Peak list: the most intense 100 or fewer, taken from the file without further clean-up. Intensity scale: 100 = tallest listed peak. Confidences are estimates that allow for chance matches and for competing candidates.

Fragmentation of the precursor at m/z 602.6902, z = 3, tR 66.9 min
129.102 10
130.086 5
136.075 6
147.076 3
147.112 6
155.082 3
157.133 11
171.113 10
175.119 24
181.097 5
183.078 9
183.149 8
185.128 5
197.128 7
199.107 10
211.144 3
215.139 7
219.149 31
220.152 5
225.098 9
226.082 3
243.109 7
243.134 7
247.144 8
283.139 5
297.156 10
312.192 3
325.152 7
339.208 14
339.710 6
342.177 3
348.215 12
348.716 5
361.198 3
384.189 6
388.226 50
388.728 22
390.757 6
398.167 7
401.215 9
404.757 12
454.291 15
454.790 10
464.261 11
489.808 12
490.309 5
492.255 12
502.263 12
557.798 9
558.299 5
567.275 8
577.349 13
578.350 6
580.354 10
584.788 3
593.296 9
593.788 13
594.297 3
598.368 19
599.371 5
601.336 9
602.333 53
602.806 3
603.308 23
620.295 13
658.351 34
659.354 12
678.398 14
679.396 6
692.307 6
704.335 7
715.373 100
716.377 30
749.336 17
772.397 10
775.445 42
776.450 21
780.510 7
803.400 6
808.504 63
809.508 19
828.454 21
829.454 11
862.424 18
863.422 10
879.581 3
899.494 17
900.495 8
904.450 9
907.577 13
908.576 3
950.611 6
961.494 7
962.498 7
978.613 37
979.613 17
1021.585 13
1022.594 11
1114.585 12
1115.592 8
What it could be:
#1 RLVGATPLVAIGGVTPER (prob. 99%)
Elemental formula: C80H140N24O23; Mass error: -2.0 ppm; Share of listed intensity explained: 51%; Organism: Paracoccus denitrificans
Peaks accounted for: 157.133 (int. AI-CO); 171.113 (int. VA); 175.119 (y1); 181.097 (int. TP-H2O); 183.149 (int. PL-CO); 185.128 (int. AI); 199.107 (int. TP); 211.144 (int. PL); 312.192 (int. TPL); 339.208 (b7-H2O++); 339.710 (b7-H2O++ isotope); 348.215 (b7++); 348.716 (b7++ isotope); 384.189 (y3-NH3); 401.215 (y3); 404.757 (b8++); 454.291 (b9++); 454.790 (b9++ isotope); 489.808 (b10++); 490.309 (b10++ isotope); 502.263 (y4); 580.354 (b6-H2O); 598.368 (b6); 599.371 (b6 isotope); 658.351 (y6); 659.354 (y6 isotope); 678.398 (b7-NH3); 679.396 (b7-NH3 isotope); 715.373 (y7); 716.377 (y7 isotope); 780.510 (a8); 808.504 (b8); 809.508 (b8 isotope); 828.454 (y8); 829.454 (y8 isotope); 879.581 (a9); 899.494 (y9); 900.495 (y9 isotope); 907.577 (b9); 908.576 (b9 isotope); 950.611 (a10); 978.613 (b10); 979.613 (b10 isotope)
Probable second peptide in the scan: QNVLEQMWR [z=2] - 243.109 (b2); 342.177 (b3); 361.198 (y2); 620.295 (y4); 749.336 (y5); 862.424 (y6); 961.494 (y7)

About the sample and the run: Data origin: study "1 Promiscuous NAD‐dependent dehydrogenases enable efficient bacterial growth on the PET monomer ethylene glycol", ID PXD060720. The sample is from Paracoccus denitrificans SD1. Sample conditions: material: cells. Proteins were cut into peptides with trypsin. Fragmentation was carried out by HCD, with Orbitrap Exploris 480 as the instrument.